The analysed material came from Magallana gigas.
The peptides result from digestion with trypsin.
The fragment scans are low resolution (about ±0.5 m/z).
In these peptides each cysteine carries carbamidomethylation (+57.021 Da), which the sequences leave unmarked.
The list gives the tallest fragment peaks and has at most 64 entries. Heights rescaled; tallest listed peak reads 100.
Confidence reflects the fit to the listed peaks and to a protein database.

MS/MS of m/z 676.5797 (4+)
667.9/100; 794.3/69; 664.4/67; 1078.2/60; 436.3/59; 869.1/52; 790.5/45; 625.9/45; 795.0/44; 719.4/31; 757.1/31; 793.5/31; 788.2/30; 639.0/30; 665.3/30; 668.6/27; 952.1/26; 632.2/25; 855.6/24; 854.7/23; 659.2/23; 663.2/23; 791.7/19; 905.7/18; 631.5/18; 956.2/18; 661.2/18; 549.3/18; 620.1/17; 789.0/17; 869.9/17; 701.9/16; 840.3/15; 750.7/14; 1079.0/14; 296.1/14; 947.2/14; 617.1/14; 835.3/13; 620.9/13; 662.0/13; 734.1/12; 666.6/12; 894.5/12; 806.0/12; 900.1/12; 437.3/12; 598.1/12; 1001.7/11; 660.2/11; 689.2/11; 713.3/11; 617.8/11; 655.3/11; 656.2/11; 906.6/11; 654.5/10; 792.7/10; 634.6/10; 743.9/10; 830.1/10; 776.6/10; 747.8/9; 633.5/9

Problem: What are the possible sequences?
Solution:
1. CYPDKVDFVDKVLETTEDIFNR - 0.99

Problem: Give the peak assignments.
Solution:
436.3  y3
549.3  y4
793.5  y6
894.5  y7
840.3  y14^2
794.3  y20^3
734.1  b12^2
905.7  b15^2
956.2  b16^2
1078.2  b18^2
719.4  b18^3
757.1  b19^3
947.2  b16-H2O^2
296.1  a2
664.4  y5 or b5
790.5  y13^2 or b13^2
437.3  y3 isotope

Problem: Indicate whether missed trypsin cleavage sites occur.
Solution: Missed after K5 and K11; count 2.

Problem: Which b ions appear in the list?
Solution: b12, b15, b16, b18 and b19.

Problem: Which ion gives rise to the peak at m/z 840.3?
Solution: The peak at m/z 840.3 is assigned to y14^2, which represents the last 14 residues (VDKVLETTEDIFNR), charge 2+.

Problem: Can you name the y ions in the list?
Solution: y3, y4, y6, y7, y14 and y20.